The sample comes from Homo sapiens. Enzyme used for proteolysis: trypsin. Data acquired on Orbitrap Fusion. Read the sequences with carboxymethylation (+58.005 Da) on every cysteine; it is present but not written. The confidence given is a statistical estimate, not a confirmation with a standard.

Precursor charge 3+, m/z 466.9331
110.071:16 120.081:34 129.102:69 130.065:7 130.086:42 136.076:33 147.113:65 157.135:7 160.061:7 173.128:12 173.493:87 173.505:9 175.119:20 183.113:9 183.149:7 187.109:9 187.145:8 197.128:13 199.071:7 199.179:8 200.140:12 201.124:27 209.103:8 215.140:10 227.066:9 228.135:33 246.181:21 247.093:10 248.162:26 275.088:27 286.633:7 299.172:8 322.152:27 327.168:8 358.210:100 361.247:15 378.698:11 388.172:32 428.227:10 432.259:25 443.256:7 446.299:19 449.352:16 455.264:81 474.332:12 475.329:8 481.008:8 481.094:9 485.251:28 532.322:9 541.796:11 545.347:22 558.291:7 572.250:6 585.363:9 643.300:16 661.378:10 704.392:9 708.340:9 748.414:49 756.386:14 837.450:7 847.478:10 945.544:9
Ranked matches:
1) AHRYDLVNLAVK [0.99]
Mods: none | Formula: C63H103N19O17 | Monoisotopic mass: 1397.7779 Da | Mass error: -0.3 ppm | Cleavages seen: 9 of 11 | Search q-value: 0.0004 | Residues the ladder does not order: R3-D5
Marked peaks: 147.113 -> y1, 246.181 -> y2, 443.256 -> y11^3, 209.103 -> b2, 643.300 -> b5, 322.152 -> b5^2, 756.386 -> b6, 378.698 -> b6^2, 428.227 -> b7^2, 485.251 -> b8^2, 541.796 -> b9^2, 129.102 -> y1-18, 130.086 -> y1-17, 837.450 -> b7-18, 299.172 -> internal NLA, 110.071 -> immonium H, 136.076 -> immonium Y